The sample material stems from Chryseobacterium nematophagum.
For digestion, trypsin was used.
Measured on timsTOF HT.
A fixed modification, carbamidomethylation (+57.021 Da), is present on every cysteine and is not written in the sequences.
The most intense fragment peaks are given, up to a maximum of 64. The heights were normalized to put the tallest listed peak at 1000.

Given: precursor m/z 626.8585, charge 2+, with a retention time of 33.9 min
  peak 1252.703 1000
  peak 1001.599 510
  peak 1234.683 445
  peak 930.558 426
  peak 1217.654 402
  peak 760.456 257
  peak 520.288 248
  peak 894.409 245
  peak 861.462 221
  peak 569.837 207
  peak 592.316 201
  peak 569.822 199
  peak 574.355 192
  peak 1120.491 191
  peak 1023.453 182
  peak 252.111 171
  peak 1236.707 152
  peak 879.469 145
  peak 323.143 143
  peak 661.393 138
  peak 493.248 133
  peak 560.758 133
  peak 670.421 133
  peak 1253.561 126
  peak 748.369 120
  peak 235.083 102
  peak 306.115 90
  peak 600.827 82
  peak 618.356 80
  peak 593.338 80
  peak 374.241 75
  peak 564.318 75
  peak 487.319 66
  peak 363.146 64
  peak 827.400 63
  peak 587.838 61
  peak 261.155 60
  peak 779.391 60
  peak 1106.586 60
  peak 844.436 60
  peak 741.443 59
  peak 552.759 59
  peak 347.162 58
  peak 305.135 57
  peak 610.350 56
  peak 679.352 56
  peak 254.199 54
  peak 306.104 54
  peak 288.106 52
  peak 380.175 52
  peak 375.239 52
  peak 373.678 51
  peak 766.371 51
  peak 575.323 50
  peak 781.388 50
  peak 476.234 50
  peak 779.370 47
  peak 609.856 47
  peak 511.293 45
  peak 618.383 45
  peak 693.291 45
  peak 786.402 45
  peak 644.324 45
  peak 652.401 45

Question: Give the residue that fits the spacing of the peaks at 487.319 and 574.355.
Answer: Gap 87.036: serine (S), residue mass 87.032.

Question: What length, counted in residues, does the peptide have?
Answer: The peptide is 13 residues long.

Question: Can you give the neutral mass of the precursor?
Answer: 1251.702 Da = 2 × (m/z − 1.00728).

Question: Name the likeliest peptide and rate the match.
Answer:
#1 NHAGIVSSLIGGK, very strong, 99%

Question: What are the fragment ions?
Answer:
1252.703: parent
1001.599: y11
930.558: y10
760.456: y8
861.462: b9-H2O
569.837: y12²⁺
592.316: b6
574.355: y6
252.111: b2
879.469: b9
323.143: b3
661.393: y7
493.248: b5
748.369: b8-H2O
235.083: b2-NH3
306.115: b3-NH3
374.241: y4
487.319: y5
363.146: b4-NH3
261.155: y3
1106.586: b12
305.135: b3-H2O
679.352: b7
380.175: b4
766.371: b8
476.234: b5-NH3